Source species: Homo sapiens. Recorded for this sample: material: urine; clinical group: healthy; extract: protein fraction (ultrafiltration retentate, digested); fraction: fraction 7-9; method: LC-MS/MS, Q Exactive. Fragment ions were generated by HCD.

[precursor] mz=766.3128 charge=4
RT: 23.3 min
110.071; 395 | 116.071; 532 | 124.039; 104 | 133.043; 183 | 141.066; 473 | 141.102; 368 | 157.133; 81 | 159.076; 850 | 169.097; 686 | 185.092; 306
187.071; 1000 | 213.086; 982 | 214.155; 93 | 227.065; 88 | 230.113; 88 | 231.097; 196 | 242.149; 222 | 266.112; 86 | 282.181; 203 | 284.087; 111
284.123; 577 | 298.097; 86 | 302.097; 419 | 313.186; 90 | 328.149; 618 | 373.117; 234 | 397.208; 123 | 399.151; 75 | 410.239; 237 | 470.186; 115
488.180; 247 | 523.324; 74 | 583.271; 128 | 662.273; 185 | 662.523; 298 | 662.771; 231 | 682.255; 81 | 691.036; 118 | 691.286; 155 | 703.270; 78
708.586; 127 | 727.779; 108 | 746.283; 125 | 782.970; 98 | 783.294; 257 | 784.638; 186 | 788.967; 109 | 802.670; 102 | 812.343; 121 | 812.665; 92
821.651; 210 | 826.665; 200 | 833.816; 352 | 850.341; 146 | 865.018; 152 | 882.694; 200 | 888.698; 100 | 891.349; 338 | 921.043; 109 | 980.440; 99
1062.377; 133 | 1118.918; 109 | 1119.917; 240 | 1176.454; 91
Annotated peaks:
116.071  y1 +P
231.097  y2 +D
328.149  y3 +P
488.180  y4 +C(cam)
891.349  y15 2+
1119.917  y18 2+ +C(cam)C(cam)H
1176.454  y19 2+ +I
784.638  y19 3+
865.018  y21 3+ +LQ
888.698  y22 3+ +A
921.043  y23 3+ +P
691.036  y23 4+
187.071  b2 +GE
302.097  b3 +D
399.151  b4 +P
470.186  b5 +A
583.271  b6 +L
213.086  y2-H2O
833.816  y14-H2O 2+
284.087  b3-H2O
159.076  a2
141.102  internal-PA-CO
169.097  internal-PA
214.155  internal-LQ-CO
242.149  internal-LQ
282.181  internal-PAL
284.123  internal-DPA
298.097  internal-C(cam)H
313.186  internal-ALQ
373.117  internal-C(cam)PD
397.208  internal-DPAL
410.239  internal-PALQ
523.324  internal-PALQI
110.071  immonium H
133.043  immonium C(cam)
691.286  y23 4+ isotope
Sequence: GEDPALQIC(cam)C(cam)HPGC(cam)TPRPAC(cam)C(cam)HC(cam)PDP (90%)
Calculated monoisotopic mass: 3061.2180 Da
Intensity explained: 71%
Backbone bonds with an ion: 12 of 25
Organism: Homo sapiens
Measured neutral mass: 3061.222 Da